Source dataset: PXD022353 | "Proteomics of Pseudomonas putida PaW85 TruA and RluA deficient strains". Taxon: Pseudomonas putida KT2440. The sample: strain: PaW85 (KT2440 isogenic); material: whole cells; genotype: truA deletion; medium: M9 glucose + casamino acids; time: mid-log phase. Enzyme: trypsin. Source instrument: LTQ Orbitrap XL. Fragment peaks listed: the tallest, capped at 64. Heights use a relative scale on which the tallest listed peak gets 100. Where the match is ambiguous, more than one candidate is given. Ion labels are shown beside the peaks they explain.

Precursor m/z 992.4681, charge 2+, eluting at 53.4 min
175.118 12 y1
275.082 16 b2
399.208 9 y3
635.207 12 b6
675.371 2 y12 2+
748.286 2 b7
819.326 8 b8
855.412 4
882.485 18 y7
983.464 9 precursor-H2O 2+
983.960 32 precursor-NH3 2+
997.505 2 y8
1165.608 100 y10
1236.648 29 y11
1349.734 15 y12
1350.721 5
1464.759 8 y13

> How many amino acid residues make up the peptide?
Its length is 18 residues.

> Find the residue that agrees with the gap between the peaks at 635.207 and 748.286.
Taking the difference yields 113.079, in agreement with leucine or isoleucine (L/I), residue mass 113.084.

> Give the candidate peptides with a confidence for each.
NC(cam)SSADLAPADKNQLSHR (0.99)

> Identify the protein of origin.
dITP/XTP pyrophosphatase (PP_5100, Q88CT0), residues 167 to 184.